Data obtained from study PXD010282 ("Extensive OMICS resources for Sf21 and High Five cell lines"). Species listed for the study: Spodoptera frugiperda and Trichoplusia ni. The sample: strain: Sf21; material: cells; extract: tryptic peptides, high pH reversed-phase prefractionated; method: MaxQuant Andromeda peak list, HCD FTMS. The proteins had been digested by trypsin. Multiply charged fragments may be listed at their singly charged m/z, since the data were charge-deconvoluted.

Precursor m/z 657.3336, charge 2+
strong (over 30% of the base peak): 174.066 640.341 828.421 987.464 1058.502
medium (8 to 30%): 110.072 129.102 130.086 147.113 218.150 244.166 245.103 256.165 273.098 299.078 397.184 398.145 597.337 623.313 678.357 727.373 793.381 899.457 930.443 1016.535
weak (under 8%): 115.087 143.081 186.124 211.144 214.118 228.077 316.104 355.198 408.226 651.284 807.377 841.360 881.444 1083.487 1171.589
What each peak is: [(110.072, "imm(H)"), (115.087, "a2"), (129.102, "y1-H2O"), (130.086, "y1-NH3"), (143.081, "b2"), (147.113, "y1"), (218.150, "y2"), (256.165, "b3"), (408.226, "y3"), (678.357, "y6"), (793.381, "y7"), (807.377, "b9"), (930.443, "y8"), (987.464, "y9"), (1058.502, "y10"), (1171.589, "y11")]
Rank 1: AAIAGHDGNVW(kyn)AK (90%)
Mods: oxidation to kynurenine on W11 | Formula: C57H88N18O18 | Error: +0.2 ppm | Matched intensity: 37% | Cleavages seen: 10 of 12 | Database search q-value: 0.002 | Neutral mass: 1312.653 Da | Stretches of unproven order: G8-N9